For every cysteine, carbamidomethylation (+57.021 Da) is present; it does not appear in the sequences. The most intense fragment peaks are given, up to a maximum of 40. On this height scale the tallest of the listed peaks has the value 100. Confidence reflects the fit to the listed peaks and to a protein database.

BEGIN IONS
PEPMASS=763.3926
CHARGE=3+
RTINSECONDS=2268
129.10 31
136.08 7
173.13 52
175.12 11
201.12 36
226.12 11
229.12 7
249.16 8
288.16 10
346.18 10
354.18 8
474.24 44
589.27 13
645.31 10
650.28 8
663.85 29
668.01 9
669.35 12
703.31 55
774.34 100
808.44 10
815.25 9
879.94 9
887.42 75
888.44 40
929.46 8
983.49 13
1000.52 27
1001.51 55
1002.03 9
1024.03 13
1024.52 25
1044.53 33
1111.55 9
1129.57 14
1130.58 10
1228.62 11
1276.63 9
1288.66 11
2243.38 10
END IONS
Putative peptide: (ac)-CVGVFKNGRVEIIANDQGNR
Assignment confidence: 0.99
Bond coverage: 10 of 19
Neutral mass: 2287.156 Da
Order not fixed by the main ion series: C1-R9, G18-N19
Ions assigned: 175.12 [y1], 346.18 [y3], 474.24 [y4], 589.27 [y5], 703.31 [y6], 774.34 [y7], 887.42 [y8], 1000.52 [y9], 1129.57 [y10], 1228.62 [y11], 1288.66 [b11], 983.49 [y9-NH3], 1111.55 [y10-H2O], 201.12 [VE-CO internal], 229.12 [VE internal]

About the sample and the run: This one is from Homo sapiens. The experiment used HCD for fragmentation.